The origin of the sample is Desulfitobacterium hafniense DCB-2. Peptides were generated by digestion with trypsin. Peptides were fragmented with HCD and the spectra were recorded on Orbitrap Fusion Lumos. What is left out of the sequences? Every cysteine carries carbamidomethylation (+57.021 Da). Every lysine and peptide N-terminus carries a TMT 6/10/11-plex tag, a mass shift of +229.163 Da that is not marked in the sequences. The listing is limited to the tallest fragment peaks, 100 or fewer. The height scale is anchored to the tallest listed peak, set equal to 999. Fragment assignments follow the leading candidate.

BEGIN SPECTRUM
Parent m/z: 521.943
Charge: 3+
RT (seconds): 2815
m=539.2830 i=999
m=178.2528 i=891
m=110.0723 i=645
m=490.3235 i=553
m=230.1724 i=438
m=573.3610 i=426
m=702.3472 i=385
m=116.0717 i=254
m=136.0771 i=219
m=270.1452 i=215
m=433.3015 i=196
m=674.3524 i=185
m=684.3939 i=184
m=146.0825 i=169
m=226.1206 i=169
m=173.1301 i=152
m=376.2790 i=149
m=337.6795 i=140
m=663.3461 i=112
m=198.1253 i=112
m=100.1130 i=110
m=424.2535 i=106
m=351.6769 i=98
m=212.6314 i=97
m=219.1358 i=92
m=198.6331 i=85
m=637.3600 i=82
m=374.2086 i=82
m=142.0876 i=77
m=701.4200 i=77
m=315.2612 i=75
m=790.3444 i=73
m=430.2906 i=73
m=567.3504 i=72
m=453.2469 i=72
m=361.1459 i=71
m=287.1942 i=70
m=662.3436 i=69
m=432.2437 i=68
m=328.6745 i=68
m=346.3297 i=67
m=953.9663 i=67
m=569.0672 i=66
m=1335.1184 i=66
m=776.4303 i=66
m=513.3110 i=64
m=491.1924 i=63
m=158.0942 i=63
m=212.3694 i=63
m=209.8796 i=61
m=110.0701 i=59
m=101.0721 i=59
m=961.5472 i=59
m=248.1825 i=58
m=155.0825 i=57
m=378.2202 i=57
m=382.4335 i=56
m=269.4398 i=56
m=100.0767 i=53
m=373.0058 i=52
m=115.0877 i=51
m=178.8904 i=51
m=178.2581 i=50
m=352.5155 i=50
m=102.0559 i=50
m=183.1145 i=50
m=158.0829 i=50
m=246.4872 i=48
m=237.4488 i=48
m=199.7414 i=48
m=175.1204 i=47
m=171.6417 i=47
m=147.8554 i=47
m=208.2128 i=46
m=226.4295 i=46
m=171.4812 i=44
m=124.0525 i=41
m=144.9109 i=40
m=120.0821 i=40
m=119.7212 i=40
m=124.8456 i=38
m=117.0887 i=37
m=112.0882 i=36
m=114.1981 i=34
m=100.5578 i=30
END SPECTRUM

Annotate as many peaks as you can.
y1 +K (376.28), y2 +G (433.30), y3 +G (490.32), y4 +M(ox) (637.36), b1 +G (287.19), b2 +H (424.25), b2 2+ (212.63), b3 +D (539.28), b3 2+ (270.15), b4 +Y (702.35), b4 2+ (351.68), y4-CH4SO (573.36), y5-CH4SO (701.42), a4 (674.35), imm(Q) (101.07), imm(H) (110.07), imm(Y) (136.08), tag ion (230.17)

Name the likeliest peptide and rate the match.
GHDYPQM(ox)GGK
Assignment confidence: 99%
Next best: n/a

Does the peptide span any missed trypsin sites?
No, none.

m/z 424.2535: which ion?
For m/z 424.2535, the assignment is b2: the first 2 residues (GH), charge 1+.